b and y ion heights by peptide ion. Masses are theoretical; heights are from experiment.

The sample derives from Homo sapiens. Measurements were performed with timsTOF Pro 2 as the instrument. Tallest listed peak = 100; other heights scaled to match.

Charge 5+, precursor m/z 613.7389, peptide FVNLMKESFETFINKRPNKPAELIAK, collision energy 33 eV
474.271 , 54 <b4>;
613.300 , 65 <b10^2>;
644.398 , 100 <y6>;
737.358 , 75 <b12^2>;
739.944 , 66 <y13^2>;
741.451 , 41 <y7>;
796.486 , 79 <y14^2>;
862.449 , 95 <b7>;
920.544 , 71 <y16^2>;
949.481 , 73 <b8>;
1058.599 , 79 <y18^2>;
1166.637 , 79 <y20^2>

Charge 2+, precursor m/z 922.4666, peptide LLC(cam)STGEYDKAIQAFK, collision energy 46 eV
365.218 , 58 <y3>;
387.206 , 61 <b3>;
474.238 , 73 <b4>;
493.277 , 58 <y4>;
575.286 , 97 <b5>;
606.361 , 66 <y5>;
632.307 , 100 <b6>;
677.398 , 91 <y6>;
805.493 , 65 <y7>;
920.520 , 62 <y8>;
924.413 , 30 <b8>;
1039.440 , 59 <b9>;
1083.583 , 62 <y9>;
1212.626 , 49 <y10>;
1238.572 , 59 <b11>;
1269.647 , 53 <y11>;
1351.656 , 66 <b12>;
1370.695 , 27 <y12>;
1479.715 , 55 <b13>;
1617.758 , 55 <y14>;
1697.820 , 19 <b15>

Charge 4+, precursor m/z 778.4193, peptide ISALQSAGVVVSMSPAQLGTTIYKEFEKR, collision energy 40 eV
432.257 , 10 <y3>;
513.303 , 27 <b5>;
579.325 , 4 <y4>;
600.335 , 29 <b6>;
671.372 , 21 <b7>;
686.367 , 100 <y11^2>;
728.394 , 29 <b8>;
742.909 , 56 <y12^2>;
827.462 , 29 <b9>;
842.457 , 51 <y14^2>;
890.983 , 26 <y15^2>;
934.499 , 31 <y16^2>;
999.526 , 22 <y7>;
1043.536 , 44 <y18^2>

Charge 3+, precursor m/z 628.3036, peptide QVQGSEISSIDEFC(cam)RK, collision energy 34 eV
228.134 , 86 <b2>;
303.214 , 12 <y2>;
370.181 , 60 <y5^2>;
463.245 , 61 <y3>;
484.237 , 47 <y7^2>;
500.246 , 57 <b5>;
527.753 , 51 <y8^2>;
571.269 , 38 <y9^2>;
610.313 , 33 <y4>;
627.811 , 45 <y10^2>;
629.289 , 53 <b6>;
692.332 , 66 <y11^2>;
735.848 , 51 <y12^2>;
739.356 , 34 <y5>;
764.359 , 57 <y13^2>;
828.388 , 67 <y14^2>;
829.405 , 59 <b8>;
854.383 , 100 <y6>;
967.467 , 49 <y7>;
1054.499 , 31 <y8>;
1141.531 , 35 <y9>;
1254.615 , 40 <y10>

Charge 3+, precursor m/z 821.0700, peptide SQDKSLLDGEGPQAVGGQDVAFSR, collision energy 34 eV
409.219 , 78 <y3>;
459.220 , 60 <b4>;
480.257 , 60 <y4>;
518.265 , 53 <y10^2>;
537.259 , 49 <b10^2>;
553.783 , 33 <y11^2>;
579.325 , 25 <y5>;
614.296 , 31 <b12^2>;
659.336 , 36 <b6>;
666.339 , 55 <y13^2>;
678.326 , 62 <b13^2>;
694.352 , 13 <y6>;
694.849 , 49 <y14^2>;
713.844 , 77 <b14^2>;
763.378 , 52 <b15^2>;
772.420 , 14 <b7>;
787.882 , 56 <y16^2>;
791.889 , 42 <b16^2>;
822.410 , 44 <y7>;
845.395 , 48 <y17^2>;
879.432 , 28 <y8>;
884.429 , 69 <b18^2>;
887.447 , 40 <b8>;
936.453 , 100 <y9>;
958.479 , 36 <y19^2>;
991.477 , 42 <b20^2>;
1026.995 , 67 <b21^2>;
1035.522 , 21 <y10>;
1073.511 , 31 <b10>;
1100.529 , 28 <b22^2>;
1106.559 , 32 <y11>;
1130.532 , 47 <b11>;
1234.617 , 6 <y12>;
1331.670 , 63 <y13>;
1355.644 , 6 <b13>;
1426.681 , 33 <b14>

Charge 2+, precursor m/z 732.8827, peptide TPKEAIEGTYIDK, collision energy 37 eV
262.140 , 100 <y2>;
327.203 , 35 <b3>;
375.224 , 56 <y3>;
456.245 , 95 <b4>;
527.282 , 20 <b5>;
538.287 , 32 <y4>;
640.366 , 49 <b6>;
696.356 , 62 <y6>;
769.409 , 69 <b7>;
825.399 , 18 <y7>;
927.478 , 58 <b9>;
938.483 , 68 <y8>;
1009.520 , 45 <y9>;
1090.542 , 72 <b10>;
1266.658 , 39 <y11>;
1318.652 , 52 <b12>

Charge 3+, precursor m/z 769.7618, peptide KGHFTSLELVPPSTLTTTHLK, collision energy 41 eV
450.732 , 81 <b8^2>;
507.274 , 59 <b9^2>;
556.809 , 46 <b10^2>;
598.338 , 100 <y11^2>;
599.351 , 26 <y5>;
700.399 , 28 <y6>;
768.935 , 54 <y14^2>;
771.415 , 39 <b7>;
900.457 , 54 <b8>;
914.531 , 14 <y8>;
1001.563 , 39 <y9>;
1098.615 , 35 <y10>;
1112.610 , 36 <b10>;
1195.668 , 11 <y11>

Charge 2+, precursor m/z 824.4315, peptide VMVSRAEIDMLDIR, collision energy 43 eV
231.116 , 86 <b2>;
288.203 , 97 <y2>;
516.314 , 55 <y4>;
573.318 , 46 <b5>;
647.354 , 69 <y5>;
762.381 , 36 <y6>;
875.466 , 24 <y7>;
886.482 , 44 <b8>;
1001.508 , 100 <b9>;
1004.508 , 41 <y8>;
1075.545 , 68 <y9>;
1132.549 , 47 <b10>;
1245.633 , 23 <b11>;
1360.660 , 39 <b12>

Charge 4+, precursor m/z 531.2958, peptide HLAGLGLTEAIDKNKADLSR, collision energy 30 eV
251.150 , 27 <b2>;
262.151 , 11 <y2>;
345.201 , 39 <y6^2>;
375.235 , 50 <y3>;
379.209 , 25 <b4>;
382.227 , 37 <b8^2>;
402.222 , 28 <y7^2>;
466.270 , 44 <y8^2>;
490.262 , 23 <y4>;
492.293 , 22 <b5>;
523.783 , 39 <y9^2>;
549.314 , 100 <b6>;
561.299 , 72 <y5>;
580.325 , 34 <y10^2>;
615.844 , 45 <y11^2>;
662.398 , 39 <b7>;
680.365 , 74 <y12^2>;
689.394 , 26 <y6>;
730.889 , 74 <y13^2>;
763.446 , 10 <b8>;
787.431 , 24 <y14^2>;
803.437 , 43 <y7>;
815.942 , 24 <y15^2>;
816.957 , 28 <b16^2>;
874.471 , 18 <b17^2>;
892.489 , 18 <b9>;
900.994 , 27 <y17^2>;
931.532 , 44 <y8>;
963.526 , 20 <b10>;
1046.559 , 20 <y9>;
1159.643 , 14 <y10>;
1191.637 , 19 <b12>;
1230.680 , 24 <y11>;
1359.723 , 20 <y12>;
1460.770 , 8 <y13>

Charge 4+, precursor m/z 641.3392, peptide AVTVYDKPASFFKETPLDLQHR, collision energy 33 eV
272.160 , 67 <b3>;
334.677 , 12 <y5^2>;
439.746 , 100 <y7^2>;
440.236 , 40 <y3>;
490.270 , 31 <y8^2>;
553.320 , 40 <y4>;
590.306 , 33 <b11^2>;
668.347 , 37 <y5>;
765.907 , 60 <y12^2>;
781.432 , 39 <y6>;
844.941 , 67 <y14^2>;
878.484 , 52 <y7>;
893.468 , 39 <y15^2>;
957.515 , 46 <y16^2>;
979.532 , 45 <y8>;
1015.029 , 46 <y17^2>;
1096.560 , 28 <y18^2>;
1108.575 , 32 <y9>

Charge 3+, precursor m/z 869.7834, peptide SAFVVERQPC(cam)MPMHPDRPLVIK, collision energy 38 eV
504.282 , 80 <b5>;
651.871 , 100 <y11^2>;
725.503 , 45 <y6>;
917.484 , 22 <b8>;
937.583 , 39 <y8>;
1074.642 , 43 <y9>;
1205.682 , 27 <y10>

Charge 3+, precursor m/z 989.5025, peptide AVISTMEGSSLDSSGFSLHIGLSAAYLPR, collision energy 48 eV
272.172 , 53 <y2>;
371.229 , 54 <b4>;
385.256 , 62 <y3>;
603.317 , 40 <b6>;
690.393 , 40 <y6>;
732.360 , 76 <b7>;
777.425 , 48 <y7>;
789.381 , 34 <b8>;
876.413 , 65 <b9>;
888.476 , 100 <y17^2>;
945.989 , 59 <y18^2>;
947.531 , 47 <y9>;
1002.531 , 47 <y19^2>;
1046.047 , 55 <y20^2>;
1060.615 , 52 <y10>;
1089.563 , 58 <y21^2>;
1118.074 , 64 <y22^2>;
1174.576 , 55 <b24^2>;
1182.595 , 73 <y23^2>;
1197.674 , 42 <y11>;
1248.115 , 87 <y24^2>;
1298.639 , 27 <y25^2>;
1310.758 , 9 <y12>;
1342.155 , 63 <y26^2>;
1398.697 , 65 <y27^2>;
1601.880 , 35 <y15>

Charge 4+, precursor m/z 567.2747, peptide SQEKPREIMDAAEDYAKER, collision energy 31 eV
216.098 , 11 <b2>;
304.162 , 25 <y2>;
333.682 , 37 <y5^2>;
345.140 , 30 <b3>;
363.698 , 36 <b6^2>;
391.196 , 31 <y6^2>;
428.220 , 23 <b7^2>;
432.257 , 36 <y3>;
455.717 , 35 <y7^2>;
503.294 , 100 <y4>;
526.754 , 34 <y9^2>;
607.795 , 19 <b10^2>;
643.314 , 37 <b11^2>;
649.788 , 33 <y11^2>;
666.357 , 44 <y5>;
678.832 , 23 <b12^2>;
706.330 , 21 <y12^2>;
726.389 , 16 <b6>;
743.354 , 25 <b13^2>;
781.384 , 40 <y6>;
800.867 , 24 <b14^2>;
882.399 , 16 <b15^2>;
897.428 , 20 <y15^2>;
910.427 , 21 <y7>;
917.917 , 32 <b16^2>;
968.516 , 18 <b8>;
981.464 , 7 <y8>;
1052.501 , 14 <y9>;
1099.556 , 3 <b9>;
1214.583 , 16 <b10>;
1356.658 , 19 <b12>